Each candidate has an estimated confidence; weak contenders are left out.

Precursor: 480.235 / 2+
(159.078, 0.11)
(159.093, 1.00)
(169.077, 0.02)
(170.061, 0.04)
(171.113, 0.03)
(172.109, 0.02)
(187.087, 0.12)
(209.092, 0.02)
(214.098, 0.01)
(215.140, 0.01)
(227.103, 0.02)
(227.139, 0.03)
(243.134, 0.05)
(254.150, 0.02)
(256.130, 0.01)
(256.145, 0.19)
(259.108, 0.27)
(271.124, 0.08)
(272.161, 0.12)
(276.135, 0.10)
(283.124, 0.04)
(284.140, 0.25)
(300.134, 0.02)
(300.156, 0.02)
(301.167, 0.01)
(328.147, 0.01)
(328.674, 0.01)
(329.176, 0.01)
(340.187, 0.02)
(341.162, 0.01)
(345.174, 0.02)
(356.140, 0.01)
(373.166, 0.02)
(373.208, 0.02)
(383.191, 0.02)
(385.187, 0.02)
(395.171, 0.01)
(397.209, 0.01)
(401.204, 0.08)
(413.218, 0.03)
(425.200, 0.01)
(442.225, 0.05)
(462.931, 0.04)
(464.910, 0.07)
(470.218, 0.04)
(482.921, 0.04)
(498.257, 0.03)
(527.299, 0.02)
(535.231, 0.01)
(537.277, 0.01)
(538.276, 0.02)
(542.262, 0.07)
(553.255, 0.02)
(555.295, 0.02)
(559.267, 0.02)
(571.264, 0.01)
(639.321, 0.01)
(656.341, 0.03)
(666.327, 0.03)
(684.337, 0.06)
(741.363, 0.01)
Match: TGLEPWWA (prob. 99%)
Mods: none
Elemental formula: C47H62N10O12
Calculated mass: 958.4549 Da
Explained intensity: 66%
Cleavages seen: 5 of 7
Protein: Cytochrome b6-f complex iron-sulfur subunit, chloroplastic (petC, P49728)
Position in protein: 199-206
Taxon: Chlamydomonas reinhardtii
Explained peaks:
159.078  b2
159.093  immonium W
171.113  int. GL
209.092  int. EP-18
215.140  int. LE-28
227.103  int. EP
243.134  int. LE
254.150  b3-18
256.145  int. PW-28
272.161  b3
276.135  y2
284.140  int. PW
300.156  int. GLE
340.187  int. LEP
345.174  int. WW-28
373.166  int. WW
373.208  a4
383.191  b4-18
397.209  int. GLEP
401.204  b4
470.218  int. PWW
498.257  b5
559.267  y4
656.341  a6
666.327  b6-18
684.337  b6

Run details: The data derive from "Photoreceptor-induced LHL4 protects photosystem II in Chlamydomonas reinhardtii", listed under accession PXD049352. Origin (species): Chlamydomonas reinhardtii. Digestion: trypsin. The instrument was Orbitrap Exploris 480.